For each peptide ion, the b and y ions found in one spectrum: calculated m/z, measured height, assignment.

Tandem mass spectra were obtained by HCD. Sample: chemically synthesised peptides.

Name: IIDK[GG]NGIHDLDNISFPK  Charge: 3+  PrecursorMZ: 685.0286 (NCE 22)
(913.955,100%) = y15++
(227.175,20%) = b2
(970.497,18%) = y16++
(735.373,11%) = y13++
(244.166,8%) = y2
(856.442,8%) = y14++
(905.460,7%) = b15++
(593.299,6%) = y10++
(678.351,6%) = y12++
(1048.531,5%) = y9
(560.791,4%) = b9++
(342.202,3%) = b3
(147.113,2%) = y1
(391.234,2%) = y3
(478.266,2%) = y4
(503.277,2%) = b8++
(617.333,2%) = b10++
(674.846,2%) = b11++
(705.393,2%) = y6
(820.420,2%) = y7
(831.926,2%) = b14++
(868.489,2%) = b7
(933.504,2%) = y8
(698.383,1%) = b5
(755.405,1%) = b6
(788.410,1%) = b13++
(1185.590,1%) = y10

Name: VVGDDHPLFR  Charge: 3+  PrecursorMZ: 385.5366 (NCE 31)
(532.324,100%) = y4
(478.733,45%) = y8++
(175.119,30%) = y1
(528.267,16%) = y9++
(335.195,13%) = y5++
(392.709,8%) = y6++
(435.271,8%) = y3
(669.383,8%) = y5
(199.144,7%) = b2
(322.187,6%) = y2
(266.666,4%) = y4++
(450.222,4%) = y7++
(956.458,4%) = y8
(784.410,3%) = y6

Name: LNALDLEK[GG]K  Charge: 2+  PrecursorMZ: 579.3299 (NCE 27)
(746.404,100%) = y5
(228.134,89%) = b2
(299.171,82%) = b3
(930.525,79%) = y7
(859.488,55%) = y6
(631.377,32%) = y4
(389.251,24%) = y2
(518.293,21%) = y3
(522.788,21%) = y8++
(1044.568,18%) = y8
(465.766,9%) = y7++
(147.113,8%) = y1
(412.255,8%) = b4
(527.282,8%) = b5
(1011.547,3%) = b8
(430.248,2%) = y6++
(640.366,2%) = b6
(769.409,2%) = b7

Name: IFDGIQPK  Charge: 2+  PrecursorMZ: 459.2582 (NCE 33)
(244.166,100%) = y2
(657.357,94%) = y6
(804.425,61%) = y7
(542.330,42%) = y5
(147.113,19%) = y1
(372.224,13%) = y3
(261.160,11%) = b2
(433.208,11%) = b4
(485.308,3%) = y4
(376.187,2%) = b3

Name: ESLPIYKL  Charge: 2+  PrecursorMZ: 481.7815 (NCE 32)
(633.397,100%) = y5
(317.202,98%) = y5++
(423.260,55%) = y3
(260.197,45%) = y2
(217.082,22%) = b2
(536.344,19%) = y4
(746.481,8%) = y6
(132.102,7%) = y1
(373.744,3%) = y6++
(833.513,3%) = y7
(330.166,1%) = b3

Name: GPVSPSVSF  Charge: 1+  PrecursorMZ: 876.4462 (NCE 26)
(536.271,100%) = y5
(624.335,56%) = b7
(623.304,38%) = y6
(711.367,18%) = b8
(341.182,13%) = b4
(525.267,9%) = b6
(438.235,4%) = b5
(254.150,3%) = b3
(352.187,3%) = y3
(155.081,2%) = b2
(253.118,2%) = y2
(819.425,1%) = y8

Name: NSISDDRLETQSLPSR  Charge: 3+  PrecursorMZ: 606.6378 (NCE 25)
(752.374,100%) = y13++
(808.916,49%) = y14++
(202.082,17%) = b2
(315.166,13%) = b3
(651.344,11%) = y11++
(708.857,11%) = y12++
(359.204,9%) = y3
(559.320,9%) = y5
(852.432,6%) = y15++
(472.288,3%) = y4
(687.378,3%) = y6
(788.426,3%) = y7
(402.198,2%) = b4
(593.831,2%) = y10++
(344.193,1%) = y6++
(394.717,1%) = y7++
(673.813,1%) = b12++
(1030.480,1%) = b9

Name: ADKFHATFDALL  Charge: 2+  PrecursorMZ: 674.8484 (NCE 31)
(552.759,100%) = b10++
(1104.511,78%) = b10
(517.241,59%) = b9++
(245.186,39%) = y2
(609.301,29%) = b11++
(1033.474,21%) = b9
(132.102,20%) = y1
(918.447,18%) = b8
(459.727,17%) = b8++
(1217.595,16%) = b11
(599.294,13%) = b5
(187.071,12%) = b2
(670.331,12%) = b6
(771.378,10%) = b7
(462.235,5%) = b4
(386.193,4%) = b7++
(315.166,3%) = b3
(887.462,2%) = y8